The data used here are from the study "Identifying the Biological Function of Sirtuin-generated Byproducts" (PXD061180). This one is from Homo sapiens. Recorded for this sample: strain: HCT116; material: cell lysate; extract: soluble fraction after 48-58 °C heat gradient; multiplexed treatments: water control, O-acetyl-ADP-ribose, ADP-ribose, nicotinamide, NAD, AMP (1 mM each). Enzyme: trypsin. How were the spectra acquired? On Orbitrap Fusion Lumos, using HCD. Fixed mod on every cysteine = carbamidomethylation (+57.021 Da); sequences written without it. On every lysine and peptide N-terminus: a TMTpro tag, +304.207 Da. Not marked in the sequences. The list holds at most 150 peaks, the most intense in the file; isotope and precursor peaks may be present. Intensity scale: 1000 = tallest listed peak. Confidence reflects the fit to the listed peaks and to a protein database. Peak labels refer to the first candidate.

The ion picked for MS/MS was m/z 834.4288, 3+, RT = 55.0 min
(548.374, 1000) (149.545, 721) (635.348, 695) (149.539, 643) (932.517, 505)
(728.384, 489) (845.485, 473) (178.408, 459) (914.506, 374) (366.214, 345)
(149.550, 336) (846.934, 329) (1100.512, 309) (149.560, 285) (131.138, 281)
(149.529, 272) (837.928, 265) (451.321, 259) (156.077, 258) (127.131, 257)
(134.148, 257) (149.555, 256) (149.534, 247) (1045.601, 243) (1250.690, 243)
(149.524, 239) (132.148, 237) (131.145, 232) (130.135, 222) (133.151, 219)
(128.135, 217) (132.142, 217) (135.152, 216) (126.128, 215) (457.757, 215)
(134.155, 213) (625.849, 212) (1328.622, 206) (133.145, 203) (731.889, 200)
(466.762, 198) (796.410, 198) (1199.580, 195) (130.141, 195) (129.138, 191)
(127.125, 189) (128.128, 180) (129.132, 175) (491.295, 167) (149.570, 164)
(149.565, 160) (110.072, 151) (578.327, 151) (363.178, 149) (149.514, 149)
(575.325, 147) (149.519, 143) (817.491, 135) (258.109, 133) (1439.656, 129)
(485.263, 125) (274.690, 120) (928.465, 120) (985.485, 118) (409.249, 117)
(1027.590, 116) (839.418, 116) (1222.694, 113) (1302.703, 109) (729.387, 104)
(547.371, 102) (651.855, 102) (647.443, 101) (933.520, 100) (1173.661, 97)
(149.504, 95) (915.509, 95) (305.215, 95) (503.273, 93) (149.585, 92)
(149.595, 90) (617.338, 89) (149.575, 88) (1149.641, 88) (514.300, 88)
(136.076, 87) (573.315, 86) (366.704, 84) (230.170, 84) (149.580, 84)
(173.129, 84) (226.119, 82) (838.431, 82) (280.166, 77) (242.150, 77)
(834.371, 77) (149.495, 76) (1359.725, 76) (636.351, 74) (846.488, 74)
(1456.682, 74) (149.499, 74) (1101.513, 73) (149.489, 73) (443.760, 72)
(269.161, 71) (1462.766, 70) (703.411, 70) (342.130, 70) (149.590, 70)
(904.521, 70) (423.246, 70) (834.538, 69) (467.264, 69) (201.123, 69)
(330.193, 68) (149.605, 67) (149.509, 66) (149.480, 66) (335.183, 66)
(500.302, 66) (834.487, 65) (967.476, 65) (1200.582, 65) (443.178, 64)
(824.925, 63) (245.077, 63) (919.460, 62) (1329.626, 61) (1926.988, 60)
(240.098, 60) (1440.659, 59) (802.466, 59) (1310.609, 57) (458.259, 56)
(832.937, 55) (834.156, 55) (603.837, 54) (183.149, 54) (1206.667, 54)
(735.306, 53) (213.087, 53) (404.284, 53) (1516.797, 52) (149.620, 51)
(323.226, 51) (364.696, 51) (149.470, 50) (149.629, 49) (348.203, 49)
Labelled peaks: b3 635.35; b6 932.52; y6 728.38; b5 845.49; b6-H2O 914.51; y3 366.21; y9 1100.51; reporter 131.14; y1 156.08; reporter 127.13; reporter 134.15; b7 1045.60; reporter 132.15; reporter 131.15; reporter 130.14; reporter 133.15; reporter 128.14; reporter 132.14; reporter 135.15; reporter 126.13; reporter 134.16; y11 1328.62; reporter 133.15; y10 1199.58; reporter 130.14; reporter 129.14; reporter 127.13; reporter 128.13; reporter 129.13; b1 491.30; Imm-H 110.07; b2 578.33; internal PQH 363.18; a5 817.49; y12-NH3 1439.66; y4-H2O 485.26; y8 985.49; b7-H2O 1027.59; y7-NH3 839.42; b9 1302.70; y6 isotope 729.39; b6 isotope 933.52; b8 1173.66; b6-H2O isotope 915.51; whole tag 305.22; y4 503.27; b3-H2O 617.34; internal PQHPL 573.32; b3 isotope 636.35; b5 isotope 846.49; y12 1456.68; y9 isotope 1101.51; y2 269.16; a6 904.52; y8-H2O 967.48; y10 isotope 1200.58; y11 isotope 1329.63; y12-NH3 isotope 1440.66; y11-H2O 1310.61; b11 1516.80; y6++ 364.70; y3-H2O 348.20
Match: WSGPLSLQEVDEQPQHPLH
Assignment confidence: 99%
Alternative assignments: none close
Theoretical neutral mass: 2500.2671 Da; Intensity explained: 48%; Measured neutral mass: 2500.265 Da